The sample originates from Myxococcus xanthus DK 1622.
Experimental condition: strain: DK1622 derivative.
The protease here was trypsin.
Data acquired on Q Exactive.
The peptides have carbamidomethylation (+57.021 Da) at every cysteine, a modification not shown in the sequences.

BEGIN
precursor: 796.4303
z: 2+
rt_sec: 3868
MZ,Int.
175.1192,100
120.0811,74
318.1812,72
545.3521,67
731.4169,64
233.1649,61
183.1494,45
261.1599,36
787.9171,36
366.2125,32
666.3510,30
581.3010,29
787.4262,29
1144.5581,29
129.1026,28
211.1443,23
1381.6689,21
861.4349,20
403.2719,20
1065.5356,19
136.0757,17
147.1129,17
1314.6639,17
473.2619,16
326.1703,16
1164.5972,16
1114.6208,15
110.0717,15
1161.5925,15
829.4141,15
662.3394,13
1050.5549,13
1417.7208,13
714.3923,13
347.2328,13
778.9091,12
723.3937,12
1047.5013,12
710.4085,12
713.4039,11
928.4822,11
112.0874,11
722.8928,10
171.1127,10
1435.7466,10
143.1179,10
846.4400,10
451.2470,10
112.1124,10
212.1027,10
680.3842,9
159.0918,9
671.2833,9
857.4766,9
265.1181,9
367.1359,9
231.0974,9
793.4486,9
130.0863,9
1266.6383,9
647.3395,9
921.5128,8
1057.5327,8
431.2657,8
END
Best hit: FLGLSEVDADTLRR (90%)
Molecular formula: C69H114N20O23
Precursor error: +5.9 ppm
Intensity explained: 64%
Protein: Oxidoreductase, aldo/keto reductase family (MXAN_0303, Q1DFJ0)
Location: 151-164
Organism: Myxococcus xanthus
Measured neutral mass: 1590.846 Da
Residues whose order the peaks leave open: S5-E6, A9-D10, T11-R13
Peak annotations: 175.1192: y1 | 120.0811: Imm-F | 318.1812: b3 | 545.3521: y4 | 731.4169: y6 | 233.1649: a2 | 261.1599: b2 | 787.9171: parent-17^2 | 666.3510: y12^2 | 581.3010: y10^2 | 787.4262: parent-18^2 | 1144.5581: y10-17 | 861.4349: b8 | 403.2719: a4 | 1314.6639: y12-17 | 473.2619: y8^2 | 1161.5925: y10 | 829.4141: y7-17 | 714.3923: y6-17 | 723.3937: y13^2 13C | 1047.5013: b10 | 713.4039: y6-18 | 928.4822: y8-17 | 112.0874: Imm-R-17 | 722.8928: y13^2 | 171.1127: internal LG | 143.1179: internal LG-28 | 846.4400: y7 | 647.3395: b6 | 1057.5327: y9-17 | 431.2657: b4